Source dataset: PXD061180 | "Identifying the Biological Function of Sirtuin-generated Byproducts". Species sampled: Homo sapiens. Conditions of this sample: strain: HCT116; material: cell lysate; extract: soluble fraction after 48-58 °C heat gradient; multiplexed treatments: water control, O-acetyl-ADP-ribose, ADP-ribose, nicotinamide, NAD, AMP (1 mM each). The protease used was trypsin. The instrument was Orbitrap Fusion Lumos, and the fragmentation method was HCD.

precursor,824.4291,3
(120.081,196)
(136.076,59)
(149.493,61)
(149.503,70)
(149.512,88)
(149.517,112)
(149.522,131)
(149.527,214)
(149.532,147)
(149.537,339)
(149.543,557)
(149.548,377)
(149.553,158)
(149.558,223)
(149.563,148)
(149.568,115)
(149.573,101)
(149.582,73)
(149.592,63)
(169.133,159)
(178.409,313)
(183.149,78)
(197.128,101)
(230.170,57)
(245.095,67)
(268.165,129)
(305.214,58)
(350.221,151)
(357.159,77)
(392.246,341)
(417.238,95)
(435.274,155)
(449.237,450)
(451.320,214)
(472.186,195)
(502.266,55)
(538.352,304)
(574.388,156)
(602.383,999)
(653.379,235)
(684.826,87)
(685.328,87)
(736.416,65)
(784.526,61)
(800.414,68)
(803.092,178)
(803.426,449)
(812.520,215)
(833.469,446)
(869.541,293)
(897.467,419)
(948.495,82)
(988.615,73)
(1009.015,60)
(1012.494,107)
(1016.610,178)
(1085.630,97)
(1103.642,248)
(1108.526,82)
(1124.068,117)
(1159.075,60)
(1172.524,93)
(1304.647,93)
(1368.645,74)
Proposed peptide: [+304.2071]-SPLPLGFSPVC[+57.0215]DPM[+15.9949]DSK[+304.2071]
Est. probability: 0.99
Not ruled out: none found
PTMs: a TMTpro tag on the N-terminus, carbamidomethylation on C11, oxidation on M14 and a TMTpro tag on K17; Molecular formula: C97[13C]14H177N21[15N]4O33S2; Calculated monoisotopic mass: 2470.2733 Da; Error: -3.2 ppm; Explained intensity: 59%; Bond coverage: 13 of 16; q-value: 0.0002; Precursor neutral mass: 2470.265 Da; Residues whose order the peaks leave open: P2-L3, P4-L5, P9-V10
Peak assignments: 451.320 (y(1)), 538.352 (y(2)), 653.379 (y(3)), 800.414 (y(4)), 897.467 (y(5)), 449.237 (y(5)^2), 1012.494 (y(6)), 1172.524 (y(7)), 1368.645 (y(9)), 684.826 (y(9)^2), 392.246 (b(1)), 602.383 (b(3)), 812.520 (b(5)), 869.541 (b(6)), 1016.610 (b(7)), 1103.642 (b(8)), 736.416 (y(4)-64), 833.469 (y(5)-64), 417.238 (y(5)-64^2), 948.495 (y(6)-64), 1108.526 (y(7)-64), 1304.647 (y(9)-64), 1085.630 (b(8)-18), 574.388 (a(3)), 784.526 (a(5)), 988.615 (a(7)), 169.133 (int PV-28), 197.128 (int PV), 245.095 (int PM[+15.9949]), 268.165 (int PLG), 357.159 (int PVC[+57.0215]), 472.186 (int PVC[+57.0215]D), 502.266 (int PLGFS), 120.081 (Imm-F), 305.214 (cleaved tag), 685.328 (y(9)^2 M+1)